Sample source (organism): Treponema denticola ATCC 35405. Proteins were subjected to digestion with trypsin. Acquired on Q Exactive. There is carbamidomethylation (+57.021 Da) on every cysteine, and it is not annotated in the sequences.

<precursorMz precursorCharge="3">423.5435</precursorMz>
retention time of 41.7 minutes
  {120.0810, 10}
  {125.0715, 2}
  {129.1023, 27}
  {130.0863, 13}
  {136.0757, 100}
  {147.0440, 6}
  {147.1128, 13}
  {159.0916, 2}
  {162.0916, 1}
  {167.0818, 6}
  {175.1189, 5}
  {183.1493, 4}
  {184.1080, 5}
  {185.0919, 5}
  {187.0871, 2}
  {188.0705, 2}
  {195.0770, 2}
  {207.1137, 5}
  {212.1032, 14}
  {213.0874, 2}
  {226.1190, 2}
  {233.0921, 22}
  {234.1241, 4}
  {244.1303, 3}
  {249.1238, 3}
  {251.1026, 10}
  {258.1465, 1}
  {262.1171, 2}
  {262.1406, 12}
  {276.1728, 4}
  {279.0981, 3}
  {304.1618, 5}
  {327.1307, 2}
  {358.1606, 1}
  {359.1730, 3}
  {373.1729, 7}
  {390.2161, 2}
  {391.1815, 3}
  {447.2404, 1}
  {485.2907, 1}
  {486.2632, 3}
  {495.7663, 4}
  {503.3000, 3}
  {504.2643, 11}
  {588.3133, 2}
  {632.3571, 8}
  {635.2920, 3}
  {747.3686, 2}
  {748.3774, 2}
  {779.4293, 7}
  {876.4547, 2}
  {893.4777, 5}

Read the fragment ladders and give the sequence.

The precursor, m/z 423.5435 with charge state 3+, has neutral mass 1267.609 Da.

From a start of water plus a proton (19.018), the y ions read from the C-terminal end:
y1 147.1128: +128.0950 = K
y2 262.1406: +115.0278 = D
y3 391.1815: +129.0409 = E
y4 504.2643: +113.0828 = L/I
y5 632.3571: +128.0928 = K
y6 779.4293: +147.0722 = F
y7 893.4777: +114.0484 = N
From the last y ion to the intact peptide (MH+): 375.14 = residues not identified by this step

What the steps support is [375.14 Da]NFKLEDK; they leave the rest open. Each L may be isoleucine.

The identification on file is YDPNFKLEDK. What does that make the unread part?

YDP accounts for the 375.14 gap (calc. 375.143).
Calculated mass 1267.608 Da; observed 1267.609 Da.

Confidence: high
Assignments:
147.1128	y1
262.1406	y2
391.1815	y3
504.2643	y4
632.3571	y5
779.4293	y6
390.2161	y6(2+)
893.4777	y7
447.2404	y7(2+)
495.7663	y8(2+)
279.0981	b2
129.1023	y1-H2O
130.0863	y1-NH3
244.1303	y2-H2O
373.1729	y3-H2O
187.0871	y3-H2O(2+)
486.2632	y4-H2O
876.4547	y7-NH3
251.1026	a2
184.1080	int PN-CO
185.0919	int DP-CO
212.1032	int PN
213.0874	int DP
234.1241	int NF-CO
262.1171	int NF
276.1728	int FK
327.1307	int DPN
358.1606	int LED
359.1730	int PNF
503.3000	int NFKL
120.0810	immonium F
136.0757	immonium Y